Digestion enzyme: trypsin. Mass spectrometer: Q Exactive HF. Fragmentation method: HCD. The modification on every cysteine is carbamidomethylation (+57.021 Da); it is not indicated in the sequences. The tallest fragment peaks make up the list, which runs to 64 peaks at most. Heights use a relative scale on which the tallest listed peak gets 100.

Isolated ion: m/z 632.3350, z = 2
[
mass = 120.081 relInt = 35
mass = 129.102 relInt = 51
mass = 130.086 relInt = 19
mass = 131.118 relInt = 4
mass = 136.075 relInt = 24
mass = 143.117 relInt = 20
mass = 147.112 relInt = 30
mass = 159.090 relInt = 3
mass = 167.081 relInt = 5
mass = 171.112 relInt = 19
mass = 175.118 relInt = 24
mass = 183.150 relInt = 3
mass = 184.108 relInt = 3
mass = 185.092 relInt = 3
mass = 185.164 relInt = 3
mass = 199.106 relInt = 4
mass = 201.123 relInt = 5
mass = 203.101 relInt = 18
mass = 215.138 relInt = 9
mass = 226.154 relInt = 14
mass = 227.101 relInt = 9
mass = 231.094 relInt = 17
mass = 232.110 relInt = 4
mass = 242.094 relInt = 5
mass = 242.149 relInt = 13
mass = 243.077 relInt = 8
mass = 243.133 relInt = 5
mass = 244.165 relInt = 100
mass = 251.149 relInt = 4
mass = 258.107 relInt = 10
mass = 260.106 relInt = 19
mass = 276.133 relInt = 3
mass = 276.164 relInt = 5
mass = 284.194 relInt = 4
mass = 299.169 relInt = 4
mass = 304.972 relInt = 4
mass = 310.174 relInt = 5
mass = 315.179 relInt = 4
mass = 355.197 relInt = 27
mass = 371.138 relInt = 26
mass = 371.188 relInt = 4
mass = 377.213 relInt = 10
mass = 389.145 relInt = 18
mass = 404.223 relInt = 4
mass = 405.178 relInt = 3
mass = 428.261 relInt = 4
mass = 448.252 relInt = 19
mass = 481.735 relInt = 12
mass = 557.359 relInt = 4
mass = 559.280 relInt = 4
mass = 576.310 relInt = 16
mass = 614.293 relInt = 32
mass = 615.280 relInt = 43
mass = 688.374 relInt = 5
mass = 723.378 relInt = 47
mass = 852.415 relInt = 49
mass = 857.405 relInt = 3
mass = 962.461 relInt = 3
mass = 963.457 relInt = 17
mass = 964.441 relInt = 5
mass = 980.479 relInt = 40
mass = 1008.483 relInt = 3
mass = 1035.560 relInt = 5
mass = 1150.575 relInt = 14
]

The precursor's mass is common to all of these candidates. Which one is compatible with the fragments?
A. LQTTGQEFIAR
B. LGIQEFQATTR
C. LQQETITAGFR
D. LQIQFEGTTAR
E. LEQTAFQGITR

B.

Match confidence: secure
Peak identities: 120.081 [imm F] | 143.117 [a2] | 171.112 [b2] | 175.118 [y1] | 276.164 [y2] | 284.194 [b3] | 299.169 [int(GIQ)] | 371.188 [int(IQE)] | 377.213 [y3] | 405.178 [int(QEF)] | 448.252 [y4] | 481.735 [y8-H2O(2+)] | 559.280 [y5-NH3] | 576.310 [y5] | 688.374 [b6] | 723.378 [y6] | 852.415 [y7] | 962.461 [y8-H2O] | 963.457 [y8-NH3] | 980.479 [y8] | 1150.575 [y10]